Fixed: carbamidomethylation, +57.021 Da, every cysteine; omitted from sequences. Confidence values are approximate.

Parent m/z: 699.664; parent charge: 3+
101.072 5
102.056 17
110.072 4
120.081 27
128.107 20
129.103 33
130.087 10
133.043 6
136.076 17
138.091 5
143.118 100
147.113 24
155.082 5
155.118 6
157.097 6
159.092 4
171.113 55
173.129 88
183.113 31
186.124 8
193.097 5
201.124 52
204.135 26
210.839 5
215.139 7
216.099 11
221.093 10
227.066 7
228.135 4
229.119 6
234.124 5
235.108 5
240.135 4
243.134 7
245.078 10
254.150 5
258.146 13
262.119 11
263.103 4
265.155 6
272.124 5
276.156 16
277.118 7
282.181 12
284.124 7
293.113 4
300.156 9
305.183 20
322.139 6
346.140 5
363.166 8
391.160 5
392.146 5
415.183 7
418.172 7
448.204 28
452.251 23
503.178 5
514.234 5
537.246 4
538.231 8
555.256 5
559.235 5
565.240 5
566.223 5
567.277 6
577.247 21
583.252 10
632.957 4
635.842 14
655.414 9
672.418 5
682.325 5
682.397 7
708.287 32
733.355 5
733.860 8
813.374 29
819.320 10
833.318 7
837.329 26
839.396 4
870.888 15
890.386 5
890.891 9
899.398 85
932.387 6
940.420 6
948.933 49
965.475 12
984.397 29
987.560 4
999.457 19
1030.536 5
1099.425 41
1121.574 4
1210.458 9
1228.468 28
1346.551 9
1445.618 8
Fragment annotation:
- Imm-E, 102.056
- Imm-F, 120.081
- y1-H2O, 129.103
- y1-NH3, 130.087
- Imm-C(cam), 133.043
- y1, 147.113
- a2, 173.129
- b2-H2O, 183.113
- y2-H2O, 186.124
- b2, 201.124
- y2, 204.135
- TVG-H2O internal, 240.135
- TVG internal, 258.146
- VGD internal, 272.124
- b3-H2O, 282.181
- y3, 305.183
- y4, 452.251
- PGMID internal, 514.234
- y5, 567.277
- y17^3+, 632.957
- y13^2+, 733.355
- y13^2+ isotope, 733.860
- y14^2+, 813.374
- y15^2+, 870.888
- y16-H2O^2+, 890.386
- y16-NH3^2+, 890.891
- y16^2+, 899.398
- y17-NH3^2+, 940.420
- y17^2+, 948.933
- y9, 965.475
- y18^2+, 999.457
- y10, 1121.574
Proposed sequence: VTVGDCNTERPGMIDFTGK, very strong
Elemental formula: C87H141N25O31S2
Calculated monoisotopic mass: 2095.9667 Da
Bond coverage: 13 of 18
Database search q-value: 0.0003
Protein: Acyl-CoA-binding protein-like (LOC116298362, A0A6P8I5E6)
Position in protein: 34-52
Measured neutral mass: 2095.970 Da
Stretches of unproven order: N7-E9, P11-I14

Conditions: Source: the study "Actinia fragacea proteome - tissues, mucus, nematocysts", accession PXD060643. Sample organism: Actinia fragacea. Experimental condition: extract: SDT buffer protein extract, trypsin digest. Proteolytic enzyme: trypsin. Run on Q Exactive HF, fragmented with HCD.